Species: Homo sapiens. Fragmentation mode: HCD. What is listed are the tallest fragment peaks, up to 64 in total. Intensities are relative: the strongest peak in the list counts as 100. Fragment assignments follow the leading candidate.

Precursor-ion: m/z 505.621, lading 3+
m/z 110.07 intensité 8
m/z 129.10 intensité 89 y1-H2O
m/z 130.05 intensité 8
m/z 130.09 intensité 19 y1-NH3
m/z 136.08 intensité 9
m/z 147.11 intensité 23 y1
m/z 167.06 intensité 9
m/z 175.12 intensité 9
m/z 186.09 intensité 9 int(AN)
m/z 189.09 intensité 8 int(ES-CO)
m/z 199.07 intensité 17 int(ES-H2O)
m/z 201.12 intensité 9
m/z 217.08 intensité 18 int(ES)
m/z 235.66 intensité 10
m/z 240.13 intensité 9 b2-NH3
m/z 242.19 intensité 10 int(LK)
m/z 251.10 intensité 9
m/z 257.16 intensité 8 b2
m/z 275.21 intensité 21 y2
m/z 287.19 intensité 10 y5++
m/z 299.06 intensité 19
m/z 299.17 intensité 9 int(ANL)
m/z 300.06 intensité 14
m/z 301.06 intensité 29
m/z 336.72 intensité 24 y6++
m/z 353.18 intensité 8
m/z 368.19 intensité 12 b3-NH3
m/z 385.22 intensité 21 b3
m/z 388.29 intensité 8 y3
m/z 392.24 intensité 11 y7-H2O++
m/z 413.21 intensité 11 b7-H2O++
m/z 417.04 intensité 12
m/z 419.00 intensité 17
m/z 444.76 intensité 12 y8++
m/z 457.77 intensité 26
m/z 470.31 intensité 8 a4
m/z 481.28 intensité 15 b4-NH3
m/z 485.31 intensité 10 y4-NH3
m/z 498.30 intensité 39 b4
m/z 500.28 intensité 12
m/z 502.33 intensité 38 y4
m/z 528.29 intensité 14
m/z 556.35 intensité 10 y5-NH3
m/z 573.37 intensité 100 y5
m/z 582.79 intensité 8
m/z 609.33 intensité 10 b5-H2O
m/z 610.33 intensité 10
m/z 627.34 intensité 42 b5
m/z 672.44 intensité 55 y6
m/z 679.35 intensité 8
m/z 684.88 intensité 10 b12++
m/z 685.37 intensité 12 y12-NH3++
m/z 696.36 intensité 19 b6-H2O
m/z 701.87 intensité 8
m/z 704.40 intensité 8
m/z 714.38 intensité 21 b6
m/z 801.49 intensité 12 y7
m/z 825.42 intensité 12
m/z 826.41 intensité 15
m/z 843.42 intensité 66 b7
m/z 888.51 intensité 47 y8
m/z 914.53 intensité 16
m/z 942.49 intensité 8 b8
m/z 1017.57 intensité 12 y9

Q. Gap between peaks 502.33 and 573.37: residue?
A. Here the gap is 71.04, a match for alanine (A) with its residue mass of 71.04.

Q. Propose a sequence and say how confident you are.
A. KQQIESEVANLKK
How sure: 99%

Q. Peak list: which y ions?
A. y1, y2, y3, y4, y5, y6, y7, y8 and y9.

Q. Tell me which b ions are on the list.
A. b2, b3, b4, b5, b6, b7, b8 and b12.

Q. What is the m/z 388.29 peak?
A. mz=388.29; ion=y3; description=the last 3 residues (LKK), charge 1+